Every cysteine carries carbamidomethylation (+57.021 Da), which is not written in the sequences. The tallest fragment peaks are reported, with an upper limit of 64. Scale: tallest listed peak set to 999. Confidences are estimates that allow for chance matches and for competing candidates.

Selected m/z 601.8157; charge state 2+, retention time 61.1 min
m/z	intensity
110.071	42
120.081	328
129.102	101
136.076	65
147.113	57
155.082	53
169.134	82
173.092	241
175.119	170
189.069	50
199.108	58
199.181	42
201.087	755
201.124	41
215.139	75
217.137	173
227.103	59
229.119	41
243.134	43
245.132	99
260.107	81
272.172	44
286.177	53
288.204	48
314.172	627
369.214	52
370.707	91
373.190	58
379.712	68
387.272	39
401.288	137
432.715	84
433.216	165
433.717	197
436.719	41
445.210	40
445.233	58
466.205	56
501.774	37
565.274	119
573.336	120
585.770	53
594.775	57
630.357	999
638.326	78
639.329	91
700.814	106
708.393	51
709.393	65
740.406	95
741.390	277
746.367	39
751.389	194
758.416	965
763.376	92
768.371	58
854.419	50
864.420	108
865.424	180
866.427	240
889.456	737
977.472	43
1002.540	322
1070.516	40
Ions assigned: 175.119 y1 +R; 288.204 y2 +L; 401.288 y3 +L; 573.336 y5 +GD; 630.357 y6 +G; 758.416 y7 +Q; 379.712 y7 2+; 889.456 y8 +M; 445.233 y8 2+; 1002.540 y9 +L; 501.774 y9 2+; 201.087 b2 +AE; 314.172 b3 +L; 445.210 b4 +M; 740.406 y7-H2O; 741.390 y7-NH3; 370.707 y7-H2O 2+; 436.719 y8-NH3 2+; 173.092 a2; 286.177 a3; 201.124 int(DL-CO); 215.139 int(EL-CO); 217.137 int(LM-CO); 229.119 int(DL); 243.134 int(EL); 245.132 int(LM); 260.107 int(MQ); 373.190 int(LMQ)
Putative IDs:
1) AELMQGGDLLR, probability 0.99
Modified residues: none
Molecular formula: C50H87N15O17S
Monoisotopic mass: 1201.6125 Da
Matched intensity: 67%
Bond coverage: 8 of 10
Protein match: BCL2/adenovirus E1B interacting protein 1 (Bnip1, G3H9Q4)
Location: 112-122
Organism: Cricetulus griseus
Precursor neutral mass: 1201.617 Da
Stretches of unproven order: A1-E2, G7-D8

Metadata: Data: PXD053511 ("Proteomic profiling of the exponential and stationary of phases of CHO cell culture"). Source organism: Cricetulus griseus. Sample details: strain: CHO-K1GS (non-antibody producing); material: cell pellet; medium: CD FortiCHO with 4 mM L-glutamine; treatment: cycloheximide before harvest; dose: 100 µg/ml for 5 min; time: 96 h (exponential phase). Cleavage enzyme: trypsin. Acquisition details: instrument Orbitrap Eclipse, fragmentation HCD.